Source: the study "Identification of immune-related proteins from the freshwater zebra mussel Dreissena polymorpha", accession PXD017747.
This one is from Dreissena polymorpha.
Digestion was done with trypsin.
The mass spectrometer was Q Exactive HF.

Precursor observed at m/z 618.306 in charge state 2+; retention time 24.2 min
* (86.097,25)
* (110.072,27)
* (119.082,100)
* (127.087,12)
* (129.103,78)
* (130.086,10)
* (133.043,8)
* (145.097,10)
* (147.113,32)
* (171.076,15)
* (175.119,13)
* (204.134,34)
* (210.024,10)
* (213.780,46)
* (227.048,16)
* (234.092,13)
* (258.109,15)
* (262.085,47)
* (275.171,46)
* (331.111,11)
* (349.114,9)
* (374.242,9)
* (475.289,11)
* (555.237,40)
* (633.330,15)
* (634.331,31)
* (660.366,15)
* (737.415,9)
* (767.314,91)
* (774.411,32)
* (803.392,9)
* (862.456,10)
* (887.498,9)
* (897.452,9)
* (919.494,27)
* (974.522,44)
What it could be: {"TC(cam)SLNGQTVAGK": "99%"}
Mods: carbamidomethylation on C2; Chemical formula: C49H86N16O19S; Monoisotopic mass: 1234.5976 Da; Matched intensity: 46%; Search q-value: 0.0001; From protein: Uncharacterized protein (DPMN_031324, A0A9D4RH80); Residues the ladder does not order: T1-C2, G6-Q7
Identified fragments: 86.097 imm. L/I; 129.103 y1-H2O; 130.086 y1-NH3; 133.043 imm. C(cam); 147.113 y1; 204.134 y2; 234.092 a2; 262.085 b2; 275.171 y3; 331.111 b3-H2O; 349.114 b3; 374.242 y4; 475.289 y5; 660.366 y7; 774.411 y8; 887.498 y9; 974.522 y10